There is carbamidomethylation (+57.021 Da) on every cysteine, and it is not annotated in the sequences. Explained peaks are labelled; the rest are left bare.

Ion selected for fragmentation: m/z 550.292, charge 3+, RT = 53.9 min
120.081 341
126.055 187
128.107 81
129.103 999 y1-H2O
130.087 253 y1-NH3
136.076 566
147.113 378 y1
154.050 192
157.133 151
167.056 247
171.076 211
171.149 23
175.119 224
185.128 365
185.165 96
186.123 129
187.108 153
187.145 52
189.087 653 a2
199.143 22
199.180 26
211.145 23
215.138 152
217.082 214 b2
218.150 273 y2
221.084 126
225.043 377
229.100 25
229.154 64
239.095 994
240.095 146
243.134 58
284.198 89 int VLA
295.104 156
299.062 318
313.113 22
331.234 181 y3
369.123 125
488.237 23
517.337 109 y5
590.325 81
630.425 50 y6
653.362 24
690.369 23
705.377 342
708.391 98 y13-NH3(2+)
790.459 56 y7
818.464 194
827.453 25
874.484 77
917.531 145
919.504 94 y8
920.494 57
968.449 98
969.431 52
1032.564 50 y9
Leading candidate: SEQSGKLECLSVLAK
Certainty: 0.99
Modified residues: only the fixed ones
Elemental formula: C69H121N19O25S
Bonds covered: 9 of 14
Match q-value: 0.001
Residues the ladder does not order: S1-E2, Q3-K6, S11-V12

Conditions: This one is from Arabidopsis thaliana. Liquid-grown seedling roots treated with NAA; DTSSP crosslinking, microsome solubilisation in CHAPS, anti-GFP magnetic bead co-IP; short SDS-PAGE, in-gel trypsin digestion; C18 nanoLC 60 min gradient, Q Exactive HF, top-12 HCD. Sample details: strain: Col-0; material: roots; treatment: naphthyl acetic acid; dose: 5 µM; time: 3 days after treatment (17 days growth); medium: 0.3x Murashige and Skoog, 1% sucrose, liquid; extract: anti-GFP co-immunoprecipitation of crosslinked microsomes. Enzymatic digestion was performed using trypsin.